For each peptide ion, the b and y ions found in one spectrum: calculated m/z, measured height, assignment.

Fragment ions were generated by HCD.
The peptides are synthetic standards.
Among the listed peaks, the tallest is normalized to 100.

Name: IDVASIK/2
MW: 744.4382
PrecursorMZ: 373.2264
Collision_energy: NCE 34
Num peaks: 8
147.113 60 y1
229.118 35 b2
260.197 47 y2
328.187 2 b3
347.229 60 y3
418.266 57 y4
517.334 57 y5
632.361 100 y6

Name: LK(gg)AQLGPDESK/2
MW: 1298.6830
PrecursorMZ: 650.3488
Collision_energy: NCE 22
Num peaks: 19
147.113 3 y1
234.145 13 y2
356.229 38 b2
363.187 7 y3
427.266 14 b3
555.325 11 b4
575.267 13 y5
577.296 2 b10^2
593.807 31 y10^2
632.289 55 y6
668.409 34 b5
725.430 10 b6
745.373 24 y7
873.431 19 y8
937.510 5 b8
944.468 100 y9
1066.553 11 b9
1153.585 4 b10
1186.606 1 y10

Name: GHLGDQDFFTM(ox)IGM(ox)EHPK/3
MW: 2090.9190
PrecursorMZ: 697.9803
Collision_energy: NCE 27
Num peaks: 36
147.113 6 y1
195.088 69 b2
244.166 41 y2
308.172 34 b3
357.666 3 y6^2
362.156 2 b7^2
365.193 2 b4
381.224 9 y3
414.208 11 y7^2
435.691 8 b8^2
480.220 7 b5
487.725 15 y8^2
509.225 8 b9^2
510.267 7 y4
538.249 29 y9^2
559.749 17 b10^2
608.279 3 b6
611.783 8 y10^2
633.266 10 b11^2
657.302 8 y5
685.318 4 y11^2
714.324 100 y6
723.306 38 b7
742.831 3 y12^2
806.860 7 y13^2
827.408 46 y7
870.374 48 b8
892.885 50 y15^2
924.888 14 b16^2
949.427 41 y16^2
974.443 32 y8
1017.442 34 b9
1075.491 35 y9
1118.490 13 b10
1222.559 13 y10
1265.526 9 b11

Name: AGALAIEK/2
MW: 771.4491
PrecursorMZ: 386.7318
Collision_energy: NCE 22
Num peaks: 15
129.066 44 b2
147.113 9 y1
200.103 35 b3
276.155 13 y2
287.184 7 y5^2
313.187 11 b4
322.703 11 y6^2
351.213 4 y7^2
384.224 6 b5
389.239 18 y3
460.277 75 y4
497.308 1 b6
573.361 62 y5
644.398 69 y6
701.419 100 y7

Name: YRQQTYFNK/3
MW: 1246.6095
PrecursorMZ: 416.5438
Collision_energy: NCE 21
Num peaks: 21
147.113 8 y1
204.616 4 y3^2
224.619 5 b3^2
261.156 20 y2
286.147 11 y4^2
288.648 19 b4^2
320.172 12 b2
336.671 6 y5^2
339.172 30 b5^2
408.224 100 y3
420.704 3 b6^2
448.230 17 b3
464.730 2 y7^2
542.780 17 y8^2
551.259 2 b8^2
571.287 100 y4
576.289 27 b4
672.335 36 y5
677.337 22 b5
800.394 1 y6
840.400 2 b6

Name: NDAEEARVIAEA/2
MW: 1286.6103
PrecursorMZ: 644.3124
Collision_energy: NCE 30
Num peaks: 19
219.098 29 y2
230.077 6 b2
290.135 29 y3
301.114 27 b3
393.672 15 b7^2
403.219 15 y4
430.157 6 b4
443.207 33 b8^2
499.749 12 b9^2
535.267 4 b10^2
658.388 19 y6
729.425 40 y7
786.338 27 b7
858.468 50 y8
885.406 60 b8
987.511 31 y9
998.490 100 b9
1069.527 92 b10
1198.570 10 b11

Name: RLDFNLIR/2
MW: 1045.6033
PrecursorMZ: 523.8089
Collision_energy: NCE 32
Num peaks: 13
175.119 100 y1
270.192 7 b2
288.203 7 y2
323.669 5 b5^2
385.219 69 b3
401.287 6 y3
532.288 9 b4
646.331 56 b5
662.398 91 y5
759.415 78 b6
777.425 39 y6
872.499 50 b7
890.509 45 y7

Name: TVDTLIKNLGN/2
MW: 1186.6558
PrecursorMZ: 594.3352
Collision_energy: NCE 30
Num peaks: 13
133.061 31 y1
190.082 24 y2
201.123 100 b2
316.150 35 b3
417.198 30 b4
443.256 26 b8^2
530.282 20 b5
545.304 76 y5
658.388 81 y6
771.472 30 y7
872.520 24 y8
885.504 11 b8
987.547 74 y9

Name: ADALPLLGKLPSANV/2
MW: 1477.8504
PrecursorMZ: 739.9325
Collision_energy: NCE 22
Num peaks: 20
232.129 10 y2
258.108 44 b3
303.166 3 y3
371.193 44 b4
487.251 30 y5
554.840 100 y11^2
581.329 12 b6
611.382 6 y12^2
646.900 3 y13^2
681.393 13 b14^2
694.413 28 b7
728.430 6 y7
751.435 5 b8
785.452 43 y8
879.530 3 b9
898.536 14 y9
992.614 27 b10
1011.620 4 y10
1108.672 100 y11
1247.736 6 b13

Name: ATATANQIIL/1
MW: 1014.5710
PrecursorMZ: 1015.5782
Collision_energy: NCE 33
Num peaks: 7
173.092 29 b2
244.129 18 b3
345.177 26 b4
416.214 23 b5
530.257 41 b6
658.315 100 b7
771.400 38 b8

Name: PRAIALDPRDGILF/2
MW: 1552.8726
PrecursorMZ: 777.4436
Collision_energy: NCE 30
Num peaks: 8
166.086 1 y1
254.161 3 b2
553.309 3 b10^2
694.904 1 b13^2
720.404 3 y6
737.430 95 b7
817.457 100 y7
1300.726 1 y12

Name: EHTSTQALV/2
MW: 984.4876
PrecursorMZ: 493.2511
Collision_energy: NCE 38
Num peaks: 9
118.086 53 y1
231.170 43 y2
267.109 95 b2
342.651 6 b6^2
368.156 47 b3
455.188 19 b4
556.236 32 b5
684.295 100 b6
755.332 84 b7

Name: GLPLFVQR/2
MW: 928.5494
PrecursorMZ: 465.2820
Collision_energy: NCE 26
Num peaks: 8
171.113 3 b2
175.119 1 y1
268.166 2 b3
380.229 100 y6^2
402.246 4 y3
549.314 22 y4
662.398 8 y5
759.451 19 y6

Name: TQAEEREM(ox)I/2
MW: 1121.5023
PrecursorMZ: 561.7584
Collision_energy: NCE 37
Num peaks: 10
132.102 5 y1
230.114 83 b2
279.137 5 y2
301.151 10 b3
564.281 10 y4
693.324 29 y5
715.337 5 b6
822.366 31 y6
893.403 100 y7
1021.462 3 y8